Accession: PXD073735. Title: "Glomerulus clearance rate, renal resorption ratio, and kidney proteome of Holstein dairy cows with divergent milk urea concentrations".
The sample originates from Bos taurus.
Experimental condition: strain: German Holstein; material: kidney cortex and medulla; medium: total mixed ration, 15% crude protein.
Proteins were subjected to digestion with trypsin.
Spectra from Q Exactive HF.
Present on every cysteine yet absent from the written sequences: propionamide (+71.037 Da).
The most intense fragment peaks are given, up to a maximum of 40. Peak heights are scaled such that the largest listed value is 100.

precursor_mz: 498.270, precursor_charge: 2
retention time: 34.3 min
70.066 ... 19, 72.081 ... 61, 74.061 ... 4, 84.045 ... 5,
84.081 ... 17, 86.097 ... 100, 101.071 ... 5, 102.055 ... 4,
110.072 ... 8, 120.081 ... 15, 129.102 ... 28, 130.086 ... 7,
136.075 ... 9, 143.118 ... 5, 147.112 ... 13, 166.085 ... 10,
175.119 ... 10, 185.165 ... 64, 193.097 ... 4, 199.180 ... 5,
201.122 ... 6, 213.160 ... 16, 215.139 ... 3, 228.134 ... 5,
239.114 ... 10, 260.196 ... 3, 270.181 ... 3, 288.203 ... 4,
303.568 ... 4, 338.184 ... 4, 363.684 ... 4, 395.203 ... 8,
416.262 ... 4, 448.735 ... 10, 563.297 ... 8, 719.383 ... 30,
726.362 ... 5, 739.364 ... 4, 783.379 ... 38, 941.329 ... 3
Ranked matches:
1) VLGYM(+15.99)QLR (99%)
Calculated mass: 994.5270 Da
Measured neutral mass: 994.525 Da
Peak annotations: 86.097 imm(L/I), 185.165 a2, 72.081 imm(V), 783.379 y6, 719.383 y6-64, 213.160 b2, 448.735 y7^2, 175.119 y1, 136.075 imm(Y), 563.297 y4, 101.071 imm(Q), 84.045 imm(Q-17), 726.362 y5, 416.262 y3, 363.684 y5^2, 288.203 y2, 270.181 b3